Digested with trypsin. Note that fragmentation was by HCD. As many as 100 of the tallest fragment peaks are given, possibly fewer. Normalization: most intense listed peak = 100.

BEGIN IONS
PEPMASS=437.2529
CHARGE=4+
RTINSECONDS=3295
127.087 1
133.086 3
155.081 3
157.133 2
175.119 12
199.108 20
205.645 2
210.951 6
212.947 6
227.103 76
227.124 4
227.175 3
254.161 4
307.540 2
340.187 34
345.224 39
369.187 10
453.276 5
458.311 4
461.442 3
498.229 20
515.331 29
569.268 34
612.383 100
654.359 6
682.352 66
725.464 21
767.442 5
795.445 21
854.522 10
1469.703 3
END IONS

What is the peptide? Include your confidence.
  RPDQ[+0.9840]ALLPELPGLGLR (99%)

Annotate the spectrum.
612.383	y6+
227.103	int. PE
682.352	b6+
345.224	y3+
569.268	b5+
340.187	int. LPE
515.331	y5+
725.464	y7+
498.229	b4+
199.108	int. PE-CO
175.119	y1+
369.187	b3+
654.359	a6+
254.161	b2+
458.311	y4+
155.081	int. PG
227.175	int. LL
127.087	int. PG-CO

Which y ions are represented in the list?
y1, y3, y4, y5, y6 and y7.